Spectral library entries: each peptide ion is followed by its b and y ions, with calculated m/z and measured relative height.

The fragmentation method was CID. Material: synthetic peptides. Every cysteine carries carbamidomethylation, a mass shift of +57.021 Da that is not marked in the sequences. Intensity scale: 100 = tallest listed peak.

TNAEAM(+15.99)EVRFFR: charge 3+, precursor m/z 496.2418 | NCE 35
175.119 1 y1
216.098 11 b2
235.132 1 y3++
287.135 4 b3
313.182 1 y4++
322.187 1 y2
362.716 6 y5++
416.178 2 b4
427.238 2 y6++
469.256 5 y3
487.215 6 b5
500.755 3 y7++
509.735 1 b9++
536.274 34 y8++
600.795 34 y9++
625.357 1 y4
636.314 100 y10++
693.335 6 y11++
724.425 1 y5
763.293 1 b7
853.468 1 y6
862.361 1 b8

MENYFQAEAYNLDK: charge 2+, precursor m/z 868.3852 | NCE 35
261.090 4 b2
262.140 3 y2
375.133 20 b3
375.224 20 y3
462.227 1 y8++
489.267 28 y4
526.256 1 y9++
538.197 20 b4
599.791 1 y10++
652.330 36 y5
681.322 1 y11++
685.265 22 b5
723.367 51 y6
738.344 14 y12++
802.865 3 y13++
813.324 23 b6
852.410 51 y7
884.361 12 b7
923.447 92 y8
1013.403 18 b8
1051.505 84 y9
1084.440 17 b9
1198.574 100 y10
1247.504 22 b10
1361.547 28 b11
1361.637 28 y11
1474.631 12 b12
1475.680 25 y12
1589.658 8 b13
1604.723 1 y13

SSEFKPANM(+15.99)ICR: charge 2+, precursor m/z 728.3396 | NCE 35
304.114 7 b3
335.150 2 y2
374.187 1 b7++
431.209 1 b8++
439.205 3 y7++
448.234 2 y3
451.182 12 b4
503.252 3 y8++
504.726 1 b9++
561.268 1 b10++
576.786 11 y9++
579.277 3 b5
595.269 1 y4
641.284 2 b11++
641.308 2 y10++
676.330 2 b6
709.312 2 y5
747.367 1 b7
780.349 3 y6
861.410 2 b8
877.402 100 y7
1005.497 5 y8
1008.445 1 b9
1121.530 1 b10
1152.565 2 y9
1281.560 1 b11
1281.608 1 y10

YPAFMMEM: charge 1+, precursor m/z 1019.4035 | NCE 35
332.160 6 b3
410.141 10 y3
479.229 15 b4
541.182 3 y4
610.269 52 b5
688.250 13 y5
741.310 65 b6
759.287 2 y6
856.340 18 y7
870.352 100 b7

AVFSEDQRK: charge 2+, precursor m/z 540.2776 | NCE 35
171.113 3 b2
303.214 5 y2
318.181 3 b3
338.175 2 y5++
381.691 10 y6++
405.213 2 b4
431.272 25 y3
455.225 100 y7++
467.225 2 b8++
504.759 12 y8++
534.256 8 b5
546.299 4 y4
649.283 7 b6
675.342 10 y5
762.374 25 y6
777.341 1 b7
909.442 21 y7
933.442 8 b8
1008.511 1 y8

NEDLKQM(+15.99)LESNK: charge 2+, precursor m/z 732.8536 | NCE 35
244.093 35 b2
261.156 14 y2
348.188 59 y3
359.120 68 b3
369.179 9 y6++
438.200 4 b7++
472.204 34 b4
477.230 29 y4
497.255 9 y8++
553.797 98 y9++
559.263 4 b9++
590.314 24 y5
600.299 12 b5
611.311 100 y10++
659.801 10 b11++
675.832 18 y11++
737.350 4 y6
865.408 81 y7
875.393 19 b7
988.477 18 b8
993.503 71 y8
1106.587 39 y9
1117.519 43 b9
1204.551 13 b10
1221.614 24 y10
1318.594 13 b11

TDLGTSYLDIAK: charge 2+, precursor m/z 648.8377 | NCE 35
217.082 11 b2
218.150 6 y2
330.166 14 b3
331.234 8 y3
361.708 1 y6++
387.187 9 b4
405.224 1 y7++
446.261 24 y4
455.748 1 y8++
488.235 22 b5
540.800 52 y10++
559.345 19 y5
575.267 8 b6
598.314 3 y11++
722.408 32 y6
738.330 8 b7
809.440 76 y7
851.415 10 b8
910.488 38 y8
966.441 8 b9
967.509 100 y9
1079.526 9 b10
1080.594 53 y10
1150.563 6 b11
1195.620 1 y11

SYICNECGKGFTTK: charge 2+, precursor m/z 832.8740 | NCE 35
248.160 4 y2
251.103 8 b2
349.208 14 y3
364.187 8 b3
449.726 1 y8++
496.277 8 y4
514.247 1 y9++
524.217 3 b4
553.298 48 y5
556.729 1 b9++
571.269 2 y10++
585.239 1 b10++
638.260 2 b5
651.284 69 y11++
681.393 8 y6
707.826 100 y12++
709.297 20 b12++
738.414 26 y7
759.821 2 b13++
767.303 11 b6
789.358 11 y13++
898.445 40 y8
927.333 3 b7
984.355 2 b8
1027.488 23 y9
1112.450 10 b9
1141.531 40 y10
1169.471 6 b10
1301.561 42 y11
1316.540 16 b11
1414.645 8 y12
1417.588 10 b12
1518.635 5 b13
1577.709 1 y13

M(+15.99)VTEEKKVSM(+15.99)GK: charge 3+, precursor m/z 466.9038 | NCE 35
147.113 2 y1
176.088 1 y3++
219.604 20 y4++
247.111 11 b2
269.139 2 y5++
333.186 10 y6++
348.159 4 b3
351.170 2 y3
367.673 1 b6++
397.234 52 y7++
431.721 11 b7++
438.202 15 y4
461.755 17 y8++
477.201 2 b4
526.276 12 y9++
537.270 20 y5
576.800 100 y10++
606.244 17 b5
626.334 26 y11++
626.799 26 b11++
665.365 6 y6
734.339 1 b6
793.460 1 y7
862.434 2 b7

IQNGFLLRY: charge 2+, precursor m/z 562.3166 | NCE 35
182.081 3 y1
242.150 32 b2
338.182 25 y2
356.193 7 b3
356.213 7 y5++
413.214 3 b4
441.745 1 y7++
451.266 18 y3
471.780 40 b8++
505.775 17 y8++
564.350 1 y4
673.367 4 b6
711.419 10 y5
768.440 21 y6
786.451 6 b7
882.483 100 y7
942.552 5 b8
1010.542 2 y8

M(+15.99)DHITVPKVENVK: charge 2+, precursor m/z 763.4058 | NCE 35
246.181 1 y2
263.070 2 b2
357.168 1 b6++
360.224 7 y3
400.129 15 b3
407.245 2 y7++
489.267 7 y4
507.303 2 y9++
513.213 23 b4
519.276 3 b9++
563.845 4 y10++
583.797 2 b10++
588.335 6 y5
614.260 13 b5
632.375 100 y11++
640.819 4 b11++
689.888 3 y12++
690.353 18 b12++
713.329 52 b6
716.430 3 y6
810.381 1 b7
813.483 96 y7
912.551 19 y8
938.476 1 b8
1013.599 79 y9
1037.545 2 b9
1126.683 20 y10
1166.587 5 b10
1263.742 2 y11
1280.630 1 b11
1378.769 1 y12
1379.699 2 b12

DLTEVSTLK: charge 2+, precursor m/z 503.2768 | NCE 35
147.113 1 y1
224.642 1 y4++
229.118 26 b2
260.197 2 y2
274.176 1 y5++
330.166 12 b3
338.697 1 y6++
361.245 7 y3
389.221 12 y7++
445.763 3 y8++
448.277 20 y4
459.209 9 b4
547.345 21 y5
558.277 11 b5
645.309 6 b6
676.388 28 y6
746.357 1 b7
777.435 100 y7
859.441 2 b8
890.519 1 y8

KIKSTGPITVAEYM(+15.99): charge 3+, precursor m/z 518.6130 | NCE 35
166.053 10 y1
229.160 1 b4++
242.186 1 b2
279.684 1 b5++
308.195 1 b6++
329.117 23 y2
356.721 1 b7++
370.281 1 b3
413.263 3 b8++
457.313 2 b4
458.159 2 y3
463.787 4 b9++
529.196 3 y4
548.840 6 b11++
558.361 1 b5
613.361 34 b12++
615.382 1 b6
628.265 2 y5
694.893 100 b13++
712.435 1 b7
713.368 2 y13++
729.312 2 y6
825.519 1 b8
842.396 1 y7
926.567 1 b9
939.449 1 y8
996.471 1 y9
1025.635 1 b10
1097.518 1 y10
1184.550 1 y11
1225.715 1 b12